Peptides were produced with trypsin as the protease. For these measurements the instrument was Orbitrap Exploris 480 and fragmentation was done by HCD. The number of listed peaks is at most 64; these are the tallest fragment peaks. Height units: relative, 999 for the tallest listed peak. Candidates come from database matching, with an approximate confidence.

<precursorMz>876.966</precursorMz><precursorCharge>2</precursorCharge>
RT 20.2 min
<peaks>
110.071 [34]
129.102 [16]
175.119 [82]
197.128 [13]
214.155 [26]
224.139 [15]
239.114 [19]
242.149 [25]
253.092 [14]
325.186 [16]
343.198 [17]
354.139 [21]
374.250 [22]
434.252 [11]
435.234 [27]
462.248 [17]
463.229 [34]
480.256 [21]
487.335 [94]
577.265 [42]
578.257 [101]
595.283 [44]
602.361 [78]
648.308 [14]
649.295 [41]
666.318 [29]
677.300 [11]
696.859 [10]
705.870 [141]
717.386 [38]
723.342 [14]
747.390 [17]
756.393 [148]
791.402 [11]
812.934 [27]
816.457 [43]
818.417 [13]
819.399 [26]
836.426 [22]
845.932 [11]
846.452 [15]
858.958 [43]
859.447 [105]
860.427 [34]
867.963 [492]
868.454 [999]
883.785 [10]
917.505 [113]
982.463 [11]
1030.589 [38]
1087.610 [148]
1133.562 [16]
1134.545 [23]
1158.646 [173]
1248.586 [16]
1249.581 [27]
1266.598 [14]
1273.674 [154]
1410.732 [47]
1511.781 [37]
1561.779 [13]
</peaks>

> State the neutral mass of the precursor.
Evaluating 2 × (m/z − 1.00728) gives 1751.917 Da.

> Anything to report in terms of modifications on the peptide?
No modification to report.

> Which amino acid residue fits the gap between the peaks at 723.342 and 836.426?
Observed difference: 113.084. Matching residue: leucine or isoleucine (L/I). Residue mass: 113.084.

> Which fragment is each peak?
110.071  H immonium
175.119  y1
214.155  a2
224.139  b2-H2O
239.114  TH internal
242.149  b2
253.092  HD internal
325.186  b3-H2O
343.198  b3
354.139  THD internal
374.250  y3
462.248  b4-H2O
463.229  b4-NH3
480.256  b4
487.335  y4
578.257  b5-NH3
595.283  b5
602.361  y5
648.308  b6-H2O
649.295  b6-NH3
666.318  b6
696.859  y13-H2O++
705.870  y13++
717.386  y6
723.342  b7
747.390  y14-H2O++
756.393  y14++
812.934  y15++
816.457  y7
818.417  b8-H2O
819.399  b8-NH3
836.426  b8
867.963  parent-H2O++
868.454  parent-NH3++
917.505  y8
1030.589  y9
1087.610  y10
1133.562  b11-H2O
1134.545  b11-NH3
1158.646  y11
1248.586  b12-H2O
1266.598  b12
1273.674  y12
1410.732  y13
1511.781  y14
1561.779  b15-NH3

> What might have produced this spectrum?
QLTHDAGLTVDDIAKR (99%)

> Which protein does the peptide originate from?
Glycine dehydrogenase (decarboxylating) (gcvP, B2UNH4), residues 804 to 819.

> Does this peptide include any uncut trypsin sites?
The peptide has 1, after K15.